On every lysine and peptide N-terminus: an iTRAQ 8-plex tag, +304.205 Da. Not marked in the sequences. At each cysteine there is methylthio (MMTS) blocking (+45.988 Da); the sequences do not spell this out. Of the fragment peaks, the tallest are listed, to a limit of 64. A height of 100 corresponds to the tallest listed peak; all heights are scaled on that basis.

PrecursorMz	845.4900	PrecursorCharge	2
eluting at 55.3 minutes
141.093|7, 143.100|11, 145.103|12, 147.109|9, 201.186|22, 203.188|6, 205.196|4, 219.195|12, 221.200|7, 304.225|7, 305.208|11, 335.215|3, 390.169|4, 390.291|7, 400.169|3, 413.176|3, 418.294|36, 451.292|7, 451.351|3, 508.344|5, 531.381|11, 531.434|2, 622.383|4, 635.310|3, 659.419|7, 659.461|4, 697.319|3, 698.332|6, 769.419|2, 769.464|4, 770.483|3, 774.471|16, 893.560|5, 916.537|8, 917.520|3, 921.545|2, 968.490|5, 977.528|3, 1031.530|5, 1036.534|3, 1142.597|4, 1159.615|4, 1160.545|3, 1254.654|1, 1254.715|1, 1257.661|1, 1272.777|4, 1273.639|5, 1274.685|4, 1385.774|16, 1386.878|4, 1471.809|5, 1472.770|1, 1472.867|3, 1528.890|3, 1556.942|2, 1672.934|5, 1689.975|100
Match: LLQDFFNGK
Confidence: 99%
PTMs: only the fixed ones
Matched intensity: 23%
Measured neutral mass: 1688.965 Da
Stretches of unproven order: G8-K9
Peak assignments: b1 (418.294), y2 (508.344), b2 (531.381), y3 (622.383), y4 (769.464), b4 (774.471), y5 (916.537), b5 (921.545), y6 (1031.530), y7-NH3 (1142.597), y7 (1159.615), y8-H2O (1254.654)

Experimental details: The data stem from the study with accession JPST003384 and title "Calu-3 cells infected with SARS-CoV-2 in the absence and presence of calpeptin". The material is from Homo sapiens. Sample details: strain: Calu-3; material: cells. The protease here was trypsin. Instrument: TripleTOF 5600.